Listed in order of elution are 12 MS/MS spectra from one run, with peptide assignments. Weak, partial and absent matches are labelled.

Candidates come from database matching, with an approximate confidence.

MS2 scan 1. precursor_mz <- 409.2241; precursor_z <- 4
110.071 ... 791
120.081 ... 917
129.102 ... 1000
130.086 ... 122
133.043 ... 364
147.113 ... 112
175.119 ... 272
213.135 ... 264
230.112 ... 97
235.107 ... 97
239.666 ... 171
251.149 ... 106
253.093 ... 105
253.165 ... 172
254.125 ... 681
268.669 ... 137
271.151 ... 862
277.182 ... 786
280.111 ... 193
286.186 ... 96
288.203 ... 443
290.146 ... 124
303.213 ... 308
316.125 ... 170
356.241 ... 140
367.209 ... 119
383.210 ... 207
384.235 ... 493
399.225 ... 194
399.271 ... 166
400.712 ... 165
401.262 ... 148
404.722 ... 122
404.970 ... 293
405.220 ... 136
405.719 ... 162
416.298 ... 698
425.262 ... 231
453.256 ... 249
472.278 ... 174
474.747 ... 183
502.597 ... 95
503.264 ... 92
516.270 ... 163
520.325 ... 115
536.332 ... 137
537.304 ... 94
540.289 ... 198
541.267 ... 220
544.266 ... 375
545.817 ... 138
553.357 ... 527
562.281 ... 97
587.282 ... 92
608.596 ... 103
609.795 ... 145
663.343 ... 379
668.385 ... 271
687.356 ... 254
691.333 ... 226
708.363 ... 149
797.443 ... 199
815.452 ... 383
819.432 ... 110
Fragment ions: none
First choice: unassigned

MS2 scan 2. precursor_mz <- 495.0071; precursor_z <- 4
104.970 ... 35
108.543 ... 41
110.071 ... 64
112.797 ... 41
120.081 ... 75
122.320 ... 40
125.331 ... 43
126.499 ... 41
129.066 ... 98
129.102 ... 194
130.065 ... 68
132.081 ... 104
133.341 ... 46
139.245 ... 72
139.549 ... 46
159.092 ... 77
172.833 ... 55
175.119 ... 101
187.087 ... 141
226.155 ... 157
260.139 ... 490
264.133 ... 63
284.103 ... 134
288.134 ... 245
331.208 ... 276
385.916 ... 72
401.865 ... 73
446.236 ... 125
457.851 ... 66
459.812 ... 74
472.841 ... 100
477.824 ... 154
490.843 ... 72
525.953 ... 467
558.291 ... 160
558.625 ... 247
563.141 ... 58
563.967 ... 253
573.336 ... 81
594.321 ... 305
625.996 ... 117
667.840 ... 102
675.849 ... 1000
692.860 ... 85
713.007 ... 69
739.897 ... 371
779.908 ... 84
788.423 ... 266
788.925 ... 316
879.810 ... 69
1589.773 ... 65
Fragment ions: 110.071: Imm-H, 120.081: Imm-F, 159.092: Imm-W, 175.119: y1, 226.155: internal-PK, 260.139: a2, 288.134: b2, 331.208: y3, 446.236: y4, 525.953: y13+++, 563.967: y14+++, 594.321: y10++, 625.996: y15+++, 675.849: y11++, 692.860: b11++, 739.897: y12++, 779.908: y13-NH3++, 788.423: y13++, 788.925: y13++ M+1
First choice: TWNPKYTLRSHFDGVR
Estimated probability: 99%

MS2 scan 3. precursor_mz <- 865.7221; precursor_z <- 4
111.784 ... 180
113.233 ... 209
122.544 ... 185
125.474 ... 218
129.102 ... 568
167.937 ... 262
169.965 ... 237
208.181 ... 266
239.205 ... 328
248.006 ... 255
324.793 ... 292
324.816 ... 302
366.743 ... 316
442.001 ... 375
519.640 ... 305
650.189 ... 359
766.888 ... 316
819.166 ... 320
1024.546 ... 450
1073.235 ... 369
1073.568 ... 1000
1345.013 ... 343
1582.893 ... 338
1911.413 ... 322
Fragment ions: none
First choice: unknown

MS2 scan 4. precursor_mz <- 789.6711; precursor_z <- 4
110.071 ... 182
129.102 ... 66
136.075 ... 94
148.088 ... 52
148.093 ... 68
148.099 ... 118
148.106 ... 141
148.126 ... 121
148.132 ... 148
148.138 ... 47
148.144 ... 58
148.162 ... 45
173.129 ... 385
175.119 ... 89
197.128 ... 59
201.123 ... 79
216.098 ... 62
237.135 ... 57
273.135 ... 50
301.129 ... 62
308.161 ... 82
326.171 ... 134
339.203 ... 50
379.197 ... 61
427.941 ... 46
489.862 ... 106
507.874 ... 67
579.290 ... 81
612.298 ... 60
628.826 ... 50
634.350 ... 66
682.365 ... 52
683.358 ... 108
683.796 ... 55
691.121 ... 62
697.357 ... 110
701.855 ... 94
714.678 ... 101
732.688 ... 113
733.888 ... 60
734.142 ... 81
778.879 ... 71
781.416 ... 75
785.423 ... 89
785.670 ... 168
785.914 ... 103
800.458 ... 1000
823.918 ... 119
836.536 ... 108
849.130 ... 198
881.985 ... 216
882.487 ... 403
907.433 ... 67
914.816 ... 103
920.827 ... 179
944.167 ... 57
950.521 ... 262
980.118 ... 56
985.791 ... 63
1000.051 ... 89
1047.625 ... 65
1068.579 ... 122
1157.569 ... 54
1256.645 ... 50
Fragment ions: 110.071: Imm-H, 136.075: Imm-Y, 175.119: y1, 197.128: a2, 216.098: internal-NT, 237.135: internal-HV, 273.135: internal-HY-CO, 301.129: internal-HY, 308.161: b3-H2O, 326.171: b3, 379.197: b4-H2O, 579.290: b11++, 612.298: b6, 628.826: b12++, 697.357: b13++, 778.879: b14++, 785.423: parent-NH3++++, 785.670: parent-NH3++++ M+1, 785.914: parent-NH3++++ M+2, 800.458: y14++, 836.536: y7, 881.985: y15++, 882.487: y23+++, 907.433: b9, 944.167: y25+++, 950.521: y16++, 1000.051: y17++, 1047.625: y9, 1068.579: y18++, 1157.569: b11, 1256.645: b12
First choice: [Gln->pyro-Glu]-QLTANTGHTIHVHYPGNRQPNPPLILQR
Estimated probability: 90%

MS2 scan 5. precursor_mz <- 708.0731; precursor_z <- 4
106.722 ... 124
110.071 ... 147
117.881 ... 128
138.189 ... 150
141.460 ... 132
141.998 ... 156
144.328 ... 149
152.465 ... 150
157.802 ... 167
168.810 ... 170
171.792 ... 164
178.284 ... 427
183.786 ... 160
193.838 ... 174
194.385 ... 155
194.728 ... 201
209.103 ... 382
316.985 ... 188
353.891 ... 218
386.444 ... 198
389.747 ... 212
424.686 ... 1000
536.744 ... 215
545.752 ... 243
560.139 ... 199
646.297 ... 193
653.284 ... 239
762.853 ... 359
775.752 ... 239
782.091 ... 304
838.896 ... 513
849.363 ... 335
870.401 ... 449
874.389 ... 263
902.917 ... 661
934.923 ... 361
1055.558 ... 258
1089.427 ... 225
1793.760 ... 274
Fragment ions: 110.071: Imm-H, 209.103: b2, 424.686: b8++, 536.744: b10-H2O++, 545.752: b10++, 653.284: b12++, 762.853: y12++, 849.363: y7-H2O, 870.401: y14++, 874.389: y22+++, 902.917: y15-CH4SO++, 934.923: y15++
First choice: AHQSHSAEIESQIDRIC[Carbamidomethyl]EM[Oxidation]GEVMR
Estimated probability: 40%
Competing matches: AHQSHSAEIESQIDRIC[Carbamidomethyl]EMGEVM[Oxidation]R (20%); something else (40%)
Positional isomers that this scan does not fully resolve.

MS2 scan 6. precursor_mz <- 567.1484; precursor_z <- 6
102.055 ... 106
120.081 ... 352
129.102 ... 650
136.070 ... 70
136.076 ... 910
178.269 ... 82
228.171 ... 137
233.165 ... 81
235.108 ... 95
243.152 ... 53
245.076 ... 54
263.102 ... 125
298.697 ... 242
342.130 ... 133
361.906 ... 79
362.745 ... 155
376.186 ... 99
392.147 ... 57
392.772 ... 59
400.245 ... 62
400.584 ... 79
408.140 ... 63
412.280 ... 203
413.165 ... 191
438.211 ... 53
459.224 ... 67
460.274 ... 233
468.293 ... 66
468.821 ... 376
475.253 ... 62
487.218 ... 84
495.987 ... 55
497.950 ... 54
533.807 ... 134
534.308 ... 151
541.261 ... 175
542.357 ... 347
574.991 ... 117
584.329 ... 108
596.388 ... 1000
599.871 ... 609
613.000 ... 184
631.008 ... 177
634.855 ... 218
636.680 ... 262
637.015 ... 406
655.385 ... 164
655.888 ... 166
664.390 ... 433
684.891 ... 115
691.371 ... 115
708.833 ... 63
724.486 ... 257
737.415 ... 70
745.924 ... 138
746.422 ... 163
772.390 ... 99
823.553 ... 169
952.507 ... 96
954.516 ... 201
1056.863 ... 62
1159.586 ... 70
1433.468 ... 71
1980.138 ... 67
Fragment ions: 102.055: Imm-E, 120.081: Imm-F, 129.102: y1-H2O, 136.076: Imm-Y, 228.171: internal-VK, 235.108: internal-AY, 245.076: internal-ED, 263.102: internal-DF, 298.697: y5++, 342.130: internal-PED, 361.906: y9+++, 362.745: y6++, 376.186: internal-DFI, 392.147: internal-EDF, 400.245: y10+++, 408.140: internal-YED, 412.280: y7++, 413.165: internal-PEDA, 460.274: b8++, 468.821: y8++, 475.253: internal-DFIV, 533.807: b9++, 534.308: b9++ M+1, 542.357: y9++, 584.329: b10++, 596.388: y5, 599.871: y10++, 613.000: b16+++, 634.855: b11++, 636.680: b17+++, 637.015: b17+++ M+1, 655.385: y11-H2O++, 655.888: y11-H2O++ M+1, 664.390: y11++, 724.486: y6, 737.415: y12-NH3++, 745.924: y12++, 746.422: y12++ M+1, 772.390: b20+++, 823.553: y7, 954.516: b17++
First choice: KIAILHENFTTVKPEDAYEDFIVKPPVRK
Estimated probability: 90%

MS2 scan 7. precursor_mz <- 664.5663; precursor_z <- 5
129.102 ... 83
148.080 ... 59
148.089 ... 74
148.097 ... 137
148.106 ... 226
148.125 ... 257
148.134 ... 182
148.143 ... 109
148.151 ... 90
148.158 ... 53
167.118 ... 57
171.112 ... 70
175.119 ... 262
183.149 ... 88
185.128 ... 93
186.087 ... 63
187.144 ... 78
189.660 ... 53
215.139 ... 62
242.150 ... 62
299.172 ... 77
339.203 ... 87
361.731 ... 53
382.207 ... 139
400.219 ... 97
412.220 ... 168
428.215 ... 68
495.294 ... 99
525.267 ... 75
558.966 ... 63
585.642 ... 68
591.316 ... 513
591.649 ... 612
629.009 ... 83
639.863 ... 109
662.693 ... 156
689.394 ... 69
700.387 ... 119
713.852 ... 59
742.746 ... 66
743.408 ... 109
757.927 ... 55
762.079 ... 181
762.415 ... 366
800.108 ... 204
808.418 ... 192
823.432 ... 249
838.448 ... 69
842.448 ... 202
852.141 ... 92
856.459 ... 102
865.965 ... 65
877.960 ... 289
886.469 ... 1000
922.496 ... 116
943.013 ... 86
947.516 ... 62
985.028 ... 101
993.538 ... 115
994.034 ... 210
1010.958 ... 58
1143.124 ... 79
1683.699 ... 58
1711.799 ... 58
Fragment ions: 167.118: b2-H2O, 171.112: internal-LG, 175.119: y1, 185.128: b2, 186.087: internal-QG, 187.144: internal-LT-CO, 215.139: internal-LT, 242.150: b3, 299.172: internal-LQG, 339.203: internal-PLQ, 400.219: a5, 428.215: b5, 495.294: internal-PLQGV, 525.267: b6, 558.966: y13+++, 591.316: y14+++, 591.649: y14+++ M+1, 629.009: y15+++, 639.863: y10++, 662.693: y16+++, 689.394: y11++, 700.387: y17+++, 757.927: y12++, 762.079: y20+++, 762.415: y20+++ M+1, 823.432: b9, 877.960: y14-NH3++, 886.469: y14++, 922.496: b10, 943.013: y15++, 985.028: y16-NH3++, 993.538: y16++, 994.034: y16++ M+1
First choice: IAGDAPLQGVLGGALTIPC[Carbamidomethyl]HVHYLRPPPSRR
Estimated probability: 99%

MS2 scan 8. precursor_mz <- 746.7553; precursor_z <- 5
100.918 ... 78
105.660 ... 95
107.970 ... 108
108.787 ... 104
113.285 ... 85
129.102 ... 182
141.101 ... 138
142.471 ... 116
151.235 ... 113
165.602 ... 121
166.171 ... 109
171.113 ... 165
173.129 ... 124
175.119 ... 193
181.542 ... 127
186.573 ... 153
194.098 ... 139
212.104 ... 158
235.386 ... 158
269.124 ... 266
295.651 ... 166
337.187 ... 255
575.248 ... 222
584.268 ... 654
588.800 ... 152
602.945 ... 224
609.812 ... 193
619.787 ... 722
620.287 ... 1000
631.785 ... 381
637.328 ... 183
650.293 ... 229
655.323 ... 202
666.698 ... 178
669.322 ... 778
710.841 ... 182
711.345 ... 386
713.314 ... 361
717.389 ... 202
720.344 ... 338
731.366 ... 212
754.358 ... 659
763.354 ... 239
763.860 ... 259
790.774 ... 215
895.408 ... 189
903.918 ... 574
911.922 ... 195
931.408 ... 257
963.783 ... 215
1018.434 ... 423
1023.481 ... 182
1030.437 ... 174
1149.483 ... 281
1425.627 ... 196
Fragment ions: 171.113: internal-VA, 175.119: y1, 212.104: internal-PN, 269.124: internal-PNG, 575.248: y10++, 584.268: b10++, 602.945: y16+++, 619.787: b11++, 620.287: b11++ M+1, 631.785: y11++, 650.293: y5, 669.322: b12++, 710.841: b13-H2O++, 713.314: y12++, 731.366: b21+++, 754.358: b14-H2O++, 763.354: b14++, 763.860: b14++ M+1, 895.408: y16-NH3++, 903.918: y16++, 931.408: y8, 1018.434: y9, 1149.483: y10, 1425.627: y12
First choice: M[Oxidation]IHSM[Oxidation]VAHLDAVTSLAVDPNGIYLMSGSHDC[Carbamidomethyl]SIR
Estimated probability: 90%

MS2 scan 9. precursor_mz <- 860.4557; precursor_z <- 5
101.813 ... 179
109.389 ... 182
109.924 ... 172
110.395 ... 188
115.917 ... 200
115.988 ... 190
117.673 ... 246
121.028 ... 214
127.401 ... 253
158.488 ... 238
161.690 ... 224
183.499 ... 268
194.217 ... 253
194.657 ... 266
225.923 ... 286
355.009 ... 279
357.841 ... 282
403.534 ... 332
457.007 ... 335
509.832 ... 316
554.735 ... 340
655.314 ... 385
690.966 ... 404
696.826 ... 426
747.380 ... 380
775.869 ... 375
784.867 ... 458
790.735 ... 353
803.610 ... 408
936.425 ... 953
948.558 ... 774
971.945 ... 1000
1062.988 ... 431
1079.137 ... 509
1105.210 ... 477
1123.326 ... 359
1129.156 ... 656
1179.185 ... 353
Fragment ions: none
First choice: unidentified

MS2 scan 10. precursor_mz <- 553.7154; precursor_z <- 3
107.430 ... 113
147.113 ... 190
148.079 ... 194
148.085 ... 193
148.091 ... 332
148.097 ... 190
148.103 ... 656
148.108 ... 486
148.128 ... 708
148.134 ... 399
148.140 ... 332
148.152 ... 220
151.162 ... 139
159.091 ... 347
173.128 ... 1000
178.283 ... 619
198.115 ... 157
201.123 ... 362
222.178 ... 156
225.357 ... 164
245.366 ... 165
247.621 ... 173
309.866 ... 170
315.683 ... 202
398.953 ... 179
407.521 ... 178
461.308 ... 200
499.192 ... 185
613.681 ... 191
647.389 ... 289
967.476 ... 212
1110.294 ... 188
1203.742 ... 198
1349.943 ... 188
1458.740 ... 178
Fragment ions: none
First choice: not identified

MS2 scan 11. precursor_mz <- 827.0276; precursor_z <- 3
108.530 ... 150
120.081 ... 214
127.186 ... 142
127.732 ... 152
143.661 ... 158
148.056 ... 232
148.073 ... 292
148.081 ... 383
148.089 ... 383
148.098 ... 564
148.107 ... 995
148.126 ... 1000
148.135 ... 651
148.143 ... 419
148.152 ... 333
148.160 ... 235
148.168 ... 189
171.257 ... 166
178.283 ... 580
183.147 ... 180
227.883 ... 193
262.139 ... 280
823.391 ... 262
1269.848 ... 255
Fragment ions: none
First choice: no confident match

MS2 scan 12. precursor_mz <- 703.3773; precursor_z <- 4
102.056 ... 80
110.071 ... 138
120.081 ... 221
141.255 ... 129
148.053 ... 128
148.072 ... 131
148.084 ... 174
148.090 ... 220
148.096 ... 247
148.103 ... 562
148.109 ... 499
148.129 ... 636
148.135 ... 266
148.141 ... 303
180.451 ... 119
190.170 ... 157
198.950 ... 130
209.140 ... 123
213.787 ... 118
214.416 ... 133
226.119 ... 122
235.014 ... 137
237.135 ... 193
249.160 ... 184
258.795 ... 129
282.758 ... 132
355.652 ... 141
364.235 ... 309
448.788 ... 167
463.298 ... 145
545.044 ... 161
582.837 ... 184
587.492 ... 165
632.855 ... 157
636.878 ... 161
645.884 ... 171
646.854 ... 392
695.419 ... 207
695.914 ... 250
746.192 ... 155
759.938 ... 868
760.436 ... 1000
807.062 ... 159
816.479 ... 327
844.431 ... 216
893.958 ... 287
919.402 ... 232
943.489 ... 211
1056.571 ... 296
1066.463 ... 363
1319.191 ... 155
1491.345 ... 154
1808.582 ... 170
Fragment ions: none
First choice: unassigned

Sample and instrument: The sample was prepared from Homo sapiens. Structural study of the dynactin complex combining cryo-EM with crosslinking mass spectrometry to build models of the shoulder and pointed end. Purified dynactin was crosslinked with BS3, digested, and crosslinked peptides were enriched by strong cation exchange and size exclusion chromatography fractionation before LC-MS/MS; crosslinks support subunit assignment. Purified dynactin crosslinked with BS3, acetone precipitated, reduced, alkylated, Lys-C/trypsin digested; crosslinks enriched by SCX or peptide SEC fractionation; nanoLC on 50 cm EASY-Spray column, Orbitrap Fusion Lumos data-dependent acquisition. Experimental condition: run type: fraction series; material: purified dynactin complex from brain; treatment: BS3 crosslinking; dose: 1.5 mM BS3; time: 2 hours crosslinking at 4 °C; extract: strong cation exchange crosslink enrichment; fraction: SCX fractions 24-27. Digestion of the proteins employed trypsin. Spectra from Orbitrap Fusion Lumos.